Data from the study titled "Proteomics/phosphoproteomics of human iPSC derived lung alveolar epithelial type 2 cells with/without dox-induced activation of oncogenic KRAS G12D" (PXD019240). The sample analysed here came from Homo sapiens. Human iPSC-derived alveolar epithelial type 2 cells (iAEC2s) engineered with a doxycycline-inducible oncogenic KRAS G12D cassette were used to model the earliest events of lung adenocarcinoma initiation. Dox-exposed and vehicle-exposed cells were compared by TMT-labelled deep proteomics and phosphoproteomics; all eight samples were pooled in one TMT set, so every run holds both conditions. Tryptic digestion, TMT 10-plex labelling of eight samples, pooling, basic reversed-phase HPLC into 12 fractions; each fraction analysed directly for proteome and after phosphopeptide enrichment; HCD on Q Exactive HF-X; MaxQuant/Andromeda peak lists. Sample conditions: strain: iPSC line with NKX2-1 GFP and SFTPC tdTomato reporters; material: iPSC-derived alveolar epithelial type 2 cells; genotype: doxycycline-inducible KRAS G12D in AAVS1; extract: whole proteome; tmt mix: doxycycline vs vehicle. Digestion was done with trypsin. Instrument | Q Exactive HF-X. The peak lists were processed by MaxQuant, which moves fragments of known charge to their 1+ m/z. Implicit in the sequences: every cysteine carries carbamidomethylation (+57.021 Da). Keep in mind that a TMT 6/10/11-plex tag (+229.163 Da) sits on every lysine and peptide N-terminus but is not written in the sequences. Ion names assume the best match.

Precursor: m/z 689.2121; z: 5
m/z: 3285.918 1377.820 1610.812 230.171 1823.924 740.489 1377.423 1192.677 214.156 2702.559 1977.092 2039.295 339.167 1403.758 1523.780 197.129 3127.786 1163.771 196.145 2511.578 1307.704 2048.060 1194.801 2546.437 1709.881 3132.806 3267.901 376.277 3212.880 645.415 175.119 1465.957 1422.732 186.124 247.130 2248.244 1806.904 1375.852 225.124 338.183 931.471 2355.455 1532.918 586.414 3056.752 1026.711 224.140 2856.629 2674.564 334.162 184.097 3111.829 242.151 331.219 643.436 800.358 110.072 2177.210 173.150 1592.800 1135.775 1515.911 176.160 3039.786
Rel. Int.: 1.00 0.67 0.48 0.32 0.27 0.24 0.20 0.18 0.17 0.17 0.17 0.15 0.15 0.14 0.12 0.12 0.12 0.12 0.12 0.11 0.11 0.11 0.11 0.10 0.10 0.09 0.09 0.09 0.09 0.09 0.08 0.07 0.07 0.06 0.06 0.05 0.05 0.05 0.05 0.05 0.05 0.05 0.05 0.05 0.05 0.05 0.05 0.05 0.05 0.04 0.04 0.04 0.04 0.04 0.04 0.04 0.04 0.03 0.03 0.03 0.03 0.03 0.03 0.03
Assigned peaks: {"y1+": 376.277, "y3+": 586.414, "y4+": 643.436, "y5+": 740.489, "y7+": 1194.801, "y10+": 1465.957, "y13+": 2039.295, "y15+": 2511.578, "y23+": 3111.829, "b1+": 331.219, "b9+": 931.471, "b11+": 1403.758, "b14+": 1977.092, "b16+": 2177.210, "b17+": 2248.244, "b19+": 2702.559, "b21+": 2856.629, "a19+": 2674.564, "tag ion": 230.171}
First choice: TAASGAAGDKDTKDISAPKPGPLK (high)
Mods: only the fixed ones | Molecular formula: C138[13C]20H266N33[15N]5O45 | Calculated monoisotopic mass: 3441.0217 Da | Precursor mass error: +0.7 ppm | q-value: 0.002 | Species: Homo sapiens | Neutral mass: 3441.024 Da